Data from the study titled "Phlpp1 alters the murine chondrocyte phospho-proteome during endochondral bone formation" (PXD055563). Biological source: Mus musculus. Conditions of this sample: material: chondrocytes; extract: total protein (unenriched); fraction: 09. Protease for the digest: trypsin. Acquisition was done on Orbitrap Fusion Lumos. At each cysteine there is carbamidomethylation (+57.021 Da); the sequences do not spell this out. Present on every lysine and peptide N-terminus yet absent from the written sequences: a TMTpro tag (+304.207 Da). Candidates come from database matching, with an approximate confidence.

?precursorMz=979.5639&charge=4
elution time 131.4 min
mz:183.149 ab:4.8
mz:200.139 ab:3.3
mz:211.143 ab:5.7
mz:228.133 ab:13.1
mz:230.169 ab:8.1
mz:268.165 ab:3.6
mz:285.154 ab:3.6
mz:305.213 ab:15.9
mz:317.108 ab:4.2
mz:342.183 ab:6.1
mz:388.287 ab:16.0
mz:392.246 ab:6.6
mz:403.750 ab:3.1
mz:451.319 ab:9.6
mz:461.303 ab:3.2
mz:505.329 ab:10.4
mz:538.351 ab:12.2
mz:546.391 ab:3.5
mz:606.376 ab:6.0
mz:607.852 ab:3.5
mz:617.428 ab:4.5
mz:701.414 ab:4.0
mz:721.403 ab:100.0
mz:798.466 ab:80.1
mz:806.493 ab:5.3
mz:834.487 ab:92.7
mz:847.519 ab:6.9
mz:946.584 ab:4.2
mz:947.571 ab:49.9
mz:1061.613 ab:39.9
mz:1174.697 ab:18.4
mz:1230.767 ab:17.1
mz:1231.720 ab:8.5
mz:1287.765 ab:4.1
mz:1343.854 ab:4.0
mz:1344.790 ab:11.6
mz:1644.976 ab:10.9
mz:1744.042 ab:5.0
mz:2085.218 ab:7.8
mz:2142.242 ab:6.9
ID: SITDIINIGIGGSDLGPLMVTEALKPYSK (very high)
PTMs: only the fixed ones
Chemical formula: C158[13C]21H299N35[15N]6O52S
Precursor error: +0.1 ppm
Matched intensity: 90%
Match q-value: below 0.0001
Marked peaks:
mz,ion
183.149,internal PL-CO
200.139,internal IN-CO
211.143,internal PL
228.133,internal IN
268.165,internal LGP
285.154,internal NIG
305.213,tag ion
317.108,internal GGSD
342.183,internal PLM
392.246,b1
451.319,y1
505.329,b2
538.351,y2
546.391,internal LK
606.376,b3
617.428,internal ALK
701.414,y3
721.403,b4
798.466,y4
806.493,a5
834.487,b5
947.571,b6
1061.613,b7
1174.697,b8
1230.767,y5
1231.720,b9
1343.854,y6
1644.976,y9
1744.042,y10
2085.218,y13
2142.242,y14